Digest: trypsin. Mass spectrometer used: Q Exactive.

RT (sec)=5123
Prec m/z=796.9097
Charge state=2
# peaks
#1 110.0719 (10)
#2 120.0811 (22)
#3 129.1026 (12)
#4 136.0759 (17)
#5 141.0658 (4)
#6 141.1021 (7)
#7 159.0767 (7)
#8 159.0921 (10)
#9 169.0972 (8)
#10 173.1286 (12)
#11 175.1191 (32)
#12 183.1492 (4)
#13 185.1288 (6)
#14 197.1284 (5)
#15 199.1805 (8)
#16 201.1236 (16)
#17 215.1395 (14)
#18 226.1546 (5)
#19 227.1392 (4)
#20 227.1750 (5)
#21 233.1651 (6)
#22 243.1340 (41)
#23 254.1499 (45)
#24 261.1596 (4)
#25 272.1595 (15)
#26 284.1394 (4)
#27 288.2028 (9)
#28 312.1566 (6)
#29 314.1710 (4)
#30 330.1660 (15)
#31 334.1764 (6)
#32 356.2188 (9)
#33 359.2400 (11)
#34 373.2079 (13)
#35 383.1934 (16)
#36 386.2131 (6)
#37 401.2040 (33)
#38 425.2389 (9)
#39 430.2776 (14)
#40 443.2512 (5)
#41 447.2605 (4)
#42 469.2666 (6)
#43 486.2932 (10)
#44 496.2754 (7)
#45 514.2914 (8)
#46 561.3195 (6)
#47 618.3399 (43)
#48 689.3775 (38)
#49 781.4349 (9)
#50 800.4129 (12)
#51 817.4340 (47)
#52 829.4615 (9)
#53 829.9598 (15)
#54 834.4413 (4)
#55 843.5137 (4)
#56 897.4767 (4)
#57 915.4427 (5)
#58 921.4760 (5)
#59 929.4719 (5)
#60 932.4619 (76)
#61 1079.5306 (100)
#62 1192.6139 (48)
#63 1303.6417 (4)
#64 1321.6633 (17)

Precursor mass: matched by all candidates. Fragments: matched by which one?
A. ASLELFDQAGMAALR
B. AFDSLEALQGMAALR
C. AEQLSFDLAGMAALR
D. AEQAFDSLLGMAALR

Choose A, ASLELFDQAGMAALR.

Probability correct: 99%
Annotation: y10 at 1079.53; y9 at 932.46; y11 at 1192.61; y8 at 817.43; b3-18 at 254.15; y6 at 618.34; int(LE) at 243.13; y7 at 689.38; b4 at 401.20; y1 at 175.12; imm F at 120.08; y12 at 1321.66; b4-18 at 383.19; int(SL) at 201.12; int(SLE) at 330.17; b3 at 272.16; y4 at 430.28; int(LE-28) at 215.14; a4 at 373.21; int(SL-28) at 173.13; y8-17 at 800.41; y3 at 359.24; a5 at 486.29; int(LEL) at 356.22; y2 at 288.20; b5 at 514.29; b5-18 at 496.28; b2 at 159.08; int(SLE-18) at 312.16; int(LF-28) at 233.17; y5 at 561.32; int(AL) at 185.13; y9-17 at 915.44; int(SLEL) at 443.25; b2-18 at 141.07; y12-18 at 1303.64; int(LF) at 261.16